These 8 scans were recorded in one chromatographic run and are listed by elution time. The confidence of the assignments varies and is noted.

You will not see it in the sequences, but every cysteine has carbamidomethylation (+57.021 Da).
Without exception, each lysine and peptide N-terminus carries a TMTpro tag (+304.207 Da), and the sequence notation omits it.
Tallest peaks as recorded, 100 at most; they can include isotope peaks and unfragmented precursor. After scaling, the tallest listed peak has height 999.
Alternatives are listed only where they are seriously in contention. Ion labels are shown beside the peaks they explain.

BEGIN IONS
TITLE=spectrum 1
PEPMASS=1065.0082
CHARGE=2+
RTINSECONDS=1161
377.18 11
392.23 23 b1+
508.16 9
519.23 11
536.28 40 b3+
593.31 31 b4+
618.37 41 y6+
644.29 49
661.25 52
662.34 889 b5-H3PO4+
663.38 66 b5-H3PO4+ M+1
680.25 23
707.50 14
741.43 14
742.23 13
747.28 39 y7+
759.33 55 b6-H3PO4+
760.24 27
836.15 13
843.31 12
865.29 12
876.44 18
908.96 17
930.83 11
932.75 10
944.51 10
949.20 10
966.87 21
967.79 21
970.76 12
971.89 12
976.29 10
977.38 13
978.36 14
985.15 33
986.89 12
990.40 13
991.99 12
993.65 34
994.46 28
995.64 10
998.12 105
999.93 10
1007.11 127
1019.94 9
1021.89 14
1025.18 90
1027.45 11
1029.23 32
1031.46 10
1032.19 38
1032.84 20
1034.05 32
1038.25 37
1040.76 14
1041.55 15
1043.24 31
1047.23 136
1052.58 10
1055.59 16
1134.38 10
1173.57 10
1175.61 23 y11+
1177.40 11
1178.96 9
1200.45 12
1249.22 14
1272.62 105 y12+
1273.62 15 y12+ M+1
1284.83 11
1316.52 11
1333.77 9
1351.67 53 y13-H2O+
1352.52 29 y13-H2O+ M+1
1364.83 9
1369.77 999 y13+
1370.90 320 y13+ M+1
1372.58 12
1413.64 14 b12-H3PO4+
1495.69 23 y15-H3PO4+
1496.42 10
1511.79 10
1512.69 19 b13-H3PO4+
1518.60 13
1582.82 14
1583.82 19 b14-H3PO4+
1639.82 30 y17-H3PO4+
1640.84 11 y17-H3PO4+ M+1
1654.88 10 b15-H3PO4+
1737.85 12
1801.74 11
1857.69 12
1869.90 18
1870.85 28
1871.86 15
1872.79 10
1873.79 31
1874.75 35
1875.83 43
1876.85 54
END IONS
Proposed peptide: SGSGS(ph)PPPTTEEVAATTR
Certainty: very high
Could also be: none found
Elemental formula: C79[13C]7H143N22[15N]2O36P | Error: +0.4 ppm | Share of listed intensity explained: 62% | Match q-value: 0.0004 | Precursor neutral mass: 2128.002 Da

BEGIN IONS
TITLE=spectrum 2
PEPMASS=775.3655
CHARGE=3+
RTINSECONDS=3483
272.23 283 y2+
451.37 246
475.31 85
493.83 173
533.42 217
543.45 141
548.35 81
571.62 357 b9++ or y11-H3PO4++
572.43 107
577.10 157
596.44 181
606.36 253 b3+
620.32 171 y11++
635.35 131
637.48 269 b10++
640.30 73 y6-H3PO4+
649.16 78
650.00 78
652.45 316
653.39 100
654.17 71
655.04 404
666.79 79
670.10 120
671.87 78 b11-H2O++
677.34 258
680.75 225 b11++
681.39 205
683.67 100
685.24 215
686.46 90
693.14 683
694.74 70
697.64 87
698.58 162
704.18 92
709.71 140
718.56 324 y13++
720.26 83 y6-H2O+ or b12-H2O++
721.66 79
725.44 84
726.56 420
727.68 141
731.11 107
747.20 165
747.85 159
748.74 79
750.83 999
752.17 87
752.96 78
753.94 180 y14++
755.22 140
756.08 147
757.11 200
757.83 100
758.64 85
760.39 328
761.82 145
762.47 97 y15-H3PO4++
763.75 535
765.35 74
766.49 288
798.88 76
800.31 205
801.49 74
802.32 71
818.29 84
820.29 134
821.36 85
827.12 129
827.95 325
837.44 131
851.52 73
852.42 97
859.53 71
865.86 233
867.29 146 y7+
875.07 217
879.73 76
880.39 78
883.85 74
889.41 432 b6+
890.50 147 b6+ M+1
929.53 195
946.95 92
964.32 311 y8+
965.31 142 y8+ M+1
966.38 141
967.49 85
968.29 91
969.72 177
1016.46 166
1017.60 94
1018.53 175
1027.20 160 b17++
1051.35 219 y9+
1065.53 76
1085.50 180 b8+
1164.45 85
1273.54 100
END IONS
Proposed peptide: TSLPDAPVGMSPES(ph)PSDPR
Certainty: moderate
Could also be: TSLPDAPVGMSPESPS(ph)DPR [very low]
Positional isomers that this scan does not fully resolve.
Precursor neutral mass: 2323.075 Da

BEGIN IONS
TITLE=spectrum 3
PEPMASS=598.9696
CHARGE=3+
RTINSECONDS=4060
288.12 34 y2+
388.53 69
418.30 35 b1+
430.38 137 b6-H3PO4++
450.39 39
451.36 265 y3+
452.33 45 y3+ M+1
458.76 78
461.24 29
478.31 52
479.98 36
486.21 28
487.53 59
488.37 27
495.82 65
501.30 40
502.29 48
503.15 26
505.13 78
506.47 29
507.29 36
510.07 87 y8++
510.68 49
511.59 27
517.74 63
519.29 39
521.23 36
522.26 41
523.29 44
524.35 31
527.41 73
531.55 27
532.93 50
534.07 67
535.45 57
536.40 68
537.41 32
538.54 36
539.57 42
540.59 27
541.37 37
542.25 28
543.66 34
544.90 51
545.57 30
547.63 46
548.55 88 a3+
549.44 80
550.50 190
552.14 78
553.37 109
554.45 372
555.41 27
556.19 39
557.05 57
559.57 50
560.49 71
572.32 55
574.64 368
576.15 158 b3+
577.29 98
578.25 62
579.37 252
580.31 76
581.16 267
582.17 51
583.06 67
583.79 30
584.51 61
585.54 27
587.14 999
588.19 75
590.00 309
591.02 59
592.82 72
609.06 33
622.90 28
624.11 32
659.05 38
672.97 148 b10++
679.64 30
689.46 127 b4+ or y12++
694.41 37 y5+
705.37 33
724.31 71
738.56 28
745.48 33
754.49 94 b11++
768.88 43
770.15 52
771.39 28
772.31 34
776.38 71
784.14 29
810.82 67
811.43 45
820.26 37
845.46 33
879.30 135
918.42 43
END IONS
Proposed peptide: LSALST(ph)GSNEYLR
Certainty: low
Could also be: LSALSTGS(ph)NEYLR [very low]
Positional isomers that this scan does not fully resolve.
Precursor neutral mass: 1793.887 Da

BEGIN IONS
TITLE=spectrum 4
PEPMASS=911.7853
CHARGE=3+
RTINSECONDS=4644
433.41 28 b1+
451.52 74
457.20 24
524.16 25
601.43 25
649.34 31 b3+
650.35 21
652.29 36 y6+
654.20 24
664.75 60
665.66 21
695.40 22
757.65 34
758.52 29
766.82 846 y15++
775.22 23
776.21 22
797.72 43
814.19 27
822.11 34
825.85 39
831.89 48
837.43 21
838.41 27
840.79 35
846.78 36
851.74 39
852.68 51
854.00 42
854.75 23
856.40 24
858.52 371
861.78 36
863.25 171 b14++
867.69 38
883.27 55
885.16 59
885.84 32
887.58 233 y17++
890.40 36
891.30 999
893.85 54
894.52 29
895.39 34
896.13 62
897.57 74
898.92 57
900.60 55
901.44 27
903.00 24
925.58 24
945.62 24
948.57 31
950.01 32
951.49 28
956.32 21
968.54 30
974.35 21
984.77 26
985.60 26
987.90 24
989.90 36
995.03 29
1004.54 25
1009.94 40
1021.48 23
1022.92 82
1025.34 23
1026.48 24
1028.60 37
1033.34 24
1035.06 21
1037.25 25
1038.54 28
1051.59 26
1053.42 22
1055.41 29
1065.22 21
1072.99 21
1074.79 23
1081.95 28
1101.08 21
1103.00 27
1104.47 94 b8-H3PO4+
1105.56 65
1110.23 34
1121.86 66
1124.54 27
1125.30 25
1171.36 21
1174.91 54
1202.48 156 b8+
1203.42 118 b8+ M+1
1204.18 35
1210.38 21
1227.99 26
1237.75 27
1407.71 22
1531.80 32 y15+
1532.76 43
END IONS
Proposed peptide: QESGSS(ph)LEPPSGLALEDGAHVLR
Certainty: low
Could also be: QESGS(ph)SLEPPSGLALEDGAHVLR [very low]; QES(ph)GSSLEPPSGLALEDGAHVLR [very low]
Positional isomers that this scan does not fully resolve.
Precursor neutral mass: 2732.334 Da

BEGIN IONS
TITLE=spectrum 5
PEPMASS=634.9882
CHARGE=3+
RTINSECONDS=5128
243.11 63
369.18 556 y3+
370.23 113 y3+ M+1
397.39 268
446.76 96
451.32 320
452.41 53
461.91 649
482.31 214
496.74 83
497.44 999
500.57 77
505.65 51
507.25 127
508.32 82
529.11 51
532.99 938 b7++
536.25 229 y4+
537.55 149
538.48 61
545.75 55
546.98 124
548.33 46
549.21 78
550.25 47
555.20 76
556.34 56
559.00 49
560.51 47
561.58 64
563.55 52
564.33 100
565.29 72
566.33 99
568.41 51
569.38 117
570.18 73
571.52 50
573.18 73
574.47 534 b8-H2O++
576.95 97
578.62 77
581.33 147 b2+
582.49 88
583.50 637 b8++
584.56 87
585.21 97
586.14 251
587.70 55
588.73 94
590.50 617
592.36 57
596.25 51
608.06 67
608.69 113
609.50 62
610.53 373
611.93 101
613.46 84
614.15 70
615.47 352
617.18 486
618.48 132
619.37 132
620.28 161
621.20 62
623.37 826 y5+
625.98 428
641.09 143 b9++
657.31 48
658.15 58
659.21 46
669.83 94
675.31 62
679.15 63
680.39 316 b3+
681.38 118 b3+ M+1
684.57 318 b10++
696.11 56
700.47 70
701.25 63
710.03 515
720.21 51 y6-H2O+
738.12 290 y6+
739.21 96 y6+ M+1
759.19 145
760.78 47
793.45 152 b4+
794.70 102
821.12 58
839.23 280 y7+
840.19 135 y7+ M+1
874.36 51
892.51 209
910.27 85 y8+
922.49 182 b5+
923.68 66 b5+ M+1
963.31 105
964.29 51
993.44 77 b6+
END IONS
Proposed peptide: LYVLEAATDSS(ph)PPR
Certainty: high
Could also be: none found
Elemental formula: C75[13C]7H133N18[15N]2O29P | Error: -1.7 ppm | Share of listed intensity explained: 37% | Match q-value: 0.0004 | Precursor neutral mass: 1901.943 Da

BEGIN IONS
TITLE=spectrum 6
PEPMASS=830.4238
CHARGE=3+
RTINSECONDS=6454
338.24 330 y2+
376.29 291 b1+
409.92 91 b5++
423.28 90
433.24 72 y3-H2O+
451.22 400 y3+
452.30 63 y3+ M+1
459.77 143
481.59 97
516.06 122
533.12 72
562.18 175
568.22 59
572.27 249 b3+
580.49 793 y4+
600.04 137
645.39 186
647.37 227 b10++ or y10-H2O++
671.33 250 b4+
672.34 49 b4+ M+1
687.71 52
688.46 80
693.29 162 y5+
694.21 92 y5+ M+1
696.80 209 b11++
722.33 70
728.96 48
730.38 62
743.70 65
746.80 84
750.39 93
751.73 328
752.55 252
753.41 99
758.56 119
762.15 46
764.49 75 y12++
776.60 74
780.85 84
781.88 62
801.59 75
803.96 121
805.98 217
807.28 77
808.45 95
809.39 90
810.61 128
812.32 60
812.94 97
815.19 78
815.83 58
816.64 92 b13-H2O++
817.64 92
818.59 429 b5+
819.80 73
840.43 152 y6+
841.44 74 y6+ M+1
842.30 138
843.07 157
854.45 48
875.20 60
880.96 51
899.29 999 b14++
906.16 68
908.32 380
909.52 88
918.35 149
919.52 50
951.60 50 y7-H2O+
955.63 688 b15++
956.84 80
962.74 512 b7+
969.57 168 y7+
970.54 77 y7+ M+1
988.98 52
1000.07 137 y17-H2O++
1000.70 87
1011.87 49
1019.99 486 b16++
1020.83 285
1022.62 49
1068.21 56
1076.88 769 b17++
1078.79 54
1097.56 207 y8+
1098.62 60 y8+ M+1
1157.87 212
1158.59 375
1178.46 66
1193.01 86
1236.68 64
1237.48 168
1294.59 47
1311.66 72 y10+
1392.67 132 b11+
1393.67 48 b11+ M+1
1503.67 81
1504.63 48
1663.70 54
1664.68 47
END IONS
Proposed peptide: APVVM(ox)GSSEDVQEFLEIYR
Certainty: very high
Could also be: none found
Elemental formula: C104[13C]7H174N24[15N]2O36S | Error: +0.6 ppm | Share of listed intensity explained: 54% | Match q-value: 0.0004 | Precursor neutral mass: 2488.250 Da

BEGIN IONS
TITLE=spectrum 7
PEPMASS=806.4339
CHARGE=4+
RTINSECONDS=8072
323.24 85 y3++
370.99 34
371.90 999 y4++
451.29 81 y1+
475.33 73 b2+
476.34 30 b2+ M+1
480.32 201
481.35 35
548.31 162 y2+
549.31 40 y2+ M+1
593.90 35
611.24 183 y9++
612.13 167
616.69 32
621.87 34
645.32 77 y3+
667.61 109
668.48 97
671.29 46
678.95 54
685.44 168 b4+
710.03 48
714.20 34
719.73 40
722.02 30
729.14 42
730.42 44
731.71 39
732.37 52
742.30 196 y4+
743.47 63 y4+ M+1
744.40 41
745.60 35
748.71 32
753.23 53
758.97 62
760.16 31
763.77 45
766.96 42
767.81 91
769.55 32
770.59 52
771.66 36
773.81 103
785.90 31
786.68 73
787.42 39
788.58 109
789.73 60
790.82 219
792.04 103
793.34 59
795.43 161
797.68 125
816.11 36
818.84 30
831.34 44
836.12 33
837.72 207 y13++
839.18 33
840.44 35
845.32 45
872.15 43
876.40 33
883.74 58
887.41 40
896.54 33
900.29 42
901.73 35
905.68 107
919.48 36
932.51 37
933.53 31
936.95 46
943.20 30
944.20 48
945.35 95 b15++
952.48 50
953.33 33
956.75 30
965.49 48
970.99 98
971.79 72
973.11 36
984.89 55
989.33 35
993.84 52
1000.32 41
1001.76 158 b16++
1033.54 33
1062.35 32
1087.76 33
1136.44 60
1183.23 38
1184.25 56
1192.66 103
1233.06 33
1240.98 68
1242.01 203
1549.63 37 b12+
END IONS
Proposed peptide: GIPLPTGDTS(ph)PEPELLPGDPLPPPK
Certainty: high
Could also be: GIPLPTGDT(ph)SPEPELLPGDPLPPPK [very low]
Positional isomers that this scan does not fully resolve.
Elemental formula: C132[13C]14H235N28[15N]4O46P | Error: -1.8 ppm | Share of listed intensity explained: 35% | Precursor neutral mass: 3221.706 Da

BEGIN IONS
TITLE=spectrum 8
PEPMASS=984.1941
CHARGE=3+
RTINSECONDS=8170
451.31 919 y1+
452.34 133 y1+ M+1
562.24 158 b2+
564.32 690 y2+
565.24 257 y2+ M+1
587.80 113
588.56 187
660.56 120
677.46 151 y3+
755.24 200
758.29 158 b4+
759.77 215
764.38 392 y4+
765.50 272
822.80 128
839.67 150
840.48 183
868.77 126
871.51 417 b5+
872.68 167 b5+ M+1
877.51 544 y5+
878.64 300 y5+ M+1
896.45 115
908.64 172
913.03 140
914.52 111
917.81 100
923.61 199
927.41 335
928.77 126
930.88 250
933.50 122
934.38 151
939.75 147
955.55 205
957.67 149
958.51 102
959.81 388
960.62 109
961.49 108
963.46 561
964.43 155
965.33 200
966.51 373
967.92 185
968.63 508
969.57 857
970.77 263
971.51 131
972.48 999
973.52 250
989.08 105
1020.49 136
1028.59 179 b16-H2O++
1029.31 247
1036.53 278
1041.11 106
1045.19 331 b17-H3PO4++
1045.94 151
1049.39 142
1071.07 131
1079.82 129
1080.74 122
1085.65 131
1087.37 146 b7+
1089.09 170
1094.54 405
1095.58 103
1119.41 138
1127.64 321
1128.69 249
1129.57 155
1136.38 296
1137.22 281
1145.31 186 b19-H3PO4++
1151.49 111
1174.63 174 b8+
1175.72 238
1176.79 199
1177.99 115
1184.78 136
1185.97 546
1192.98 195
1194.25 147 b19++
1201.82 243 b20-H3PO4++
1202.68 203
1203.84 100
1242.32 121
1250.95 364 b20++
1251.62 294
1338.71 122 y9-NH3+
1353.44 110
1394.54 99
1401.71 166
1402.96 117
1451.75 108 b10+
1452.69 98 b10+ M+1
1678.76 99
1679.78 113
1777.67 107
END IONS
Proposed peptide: QEPVISESYNGSTPS(ph)ILSLIK
Certainty: moderate
Could also be: QEPVISESYNGST(ph)PSILSLIK [very low]; QEPVISES(ph)YNGSTPSILSLIK [very low]; QEPVISESYNGS(ph)TPSILSLIK [very low]
Positional isomers that this scan does not fully resolve.
Precursor neutral mass: 2949.560 Da

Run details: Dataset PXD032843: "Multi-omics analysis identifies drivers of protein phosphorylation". The sample derives from Mus musculus. Conditions of this sample: strain: Collaborative Cross strains (mixed in multiplex); material: kidney; treatment: fasted 6 hours; extract: Fe-NTA phosphopeptide enrichment; multiplexed samples: male and female mice of 58 Collaborative Cross strains plus pooled reference. Protein cleavage by trypsin. Peptides were fragmented with CID. Fragment m/z values are accurate only to about 0.5.